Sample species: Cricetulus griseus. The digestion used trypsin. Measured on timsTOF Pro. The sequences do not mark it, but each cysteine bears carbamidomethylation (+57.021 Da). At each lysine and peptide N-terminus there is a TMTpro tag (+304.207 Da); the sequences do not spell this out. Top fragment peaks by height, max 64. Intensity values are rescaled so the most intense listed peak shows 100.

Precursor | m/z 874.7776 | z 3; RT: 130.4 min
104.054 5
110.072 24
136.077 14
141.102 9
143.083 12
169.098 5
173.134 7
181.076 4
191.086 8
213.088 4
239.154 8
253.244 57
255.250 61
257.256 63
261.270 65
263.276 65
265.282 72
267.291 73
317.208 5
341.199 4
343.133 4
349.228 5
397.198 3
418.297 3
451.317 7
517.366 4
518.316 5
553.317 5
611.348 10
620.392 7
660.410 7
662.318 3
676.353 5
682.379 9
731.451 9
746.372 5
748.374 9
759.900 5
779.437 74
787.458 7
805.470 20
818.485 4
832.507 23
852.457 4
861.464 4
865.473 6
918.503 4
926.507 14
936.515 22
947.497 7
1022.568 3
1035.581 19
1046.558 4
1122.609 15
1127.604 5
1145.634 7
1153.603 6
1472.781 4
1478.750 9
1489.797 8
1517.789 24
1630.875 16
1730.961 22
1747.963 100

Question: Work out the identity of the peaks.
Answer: y1 +K 451.317, y2 +C 611.348, y3 +A 682.379, y4 +P 779.437, y5 +F 926.507, b2 +VL 517.366, b6 805.470, b7 +M 936.515, b8 +V 1035.581, b9 +S 1122.609, b6-18 787.458, b7-18 918.503, immonium M 104.054

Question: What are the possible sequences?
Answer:
1) VLGSGSMVSMQDEAFPACK, confident

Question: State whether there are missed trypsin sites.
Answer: The peptide contains none.

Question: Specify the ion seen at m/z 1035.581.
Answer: Assignment for m/z 1035.581: b8, i.e. the first 8 residues (VLGSGSMV), charge 1+.

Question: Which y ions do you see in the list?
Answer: y1, y2, y3, y4 and y5.